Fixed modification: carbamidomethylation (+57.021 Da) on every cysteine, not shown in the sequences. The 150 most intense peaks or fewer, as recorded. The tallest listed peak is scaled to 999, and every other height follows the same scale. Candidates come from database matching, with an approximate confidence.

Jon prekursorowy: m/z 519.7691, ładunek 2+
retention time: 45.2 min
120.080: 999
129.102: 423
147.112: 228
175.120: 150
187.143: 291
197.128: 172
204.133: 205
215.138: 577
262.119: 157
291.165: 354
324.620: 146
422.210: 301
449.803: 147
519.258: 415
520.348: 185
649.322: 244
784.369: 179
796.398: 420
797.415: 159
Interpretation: ELFNLMSGK
Confidence: 99%
Calculated monoisotopic mass: 1037.5216 Da; Bond coverage: 4 of 8; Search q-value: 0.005; From protein: DNA methyltransferase 1-associated protein 1 (ekl-4, A8XQE0); Species: Caenorhabditis elegans; Observed mass: 1037.524 Da; Order not shown by the fragments: E1-L2, F3-M6
Peak annotations: 120.080 Imm-F; 215.138 a2; 129.102 y1-H2O; 796.398 y7; 291.165 y3; 147.112 y1; 204.133 y2; 262.119 int. FN

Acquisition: The specimen is from Caenorhabditis elegans. Protease for the digest: trypsin. Which instrument and fragmentation? Orbitrap Exploris 480 and HCD.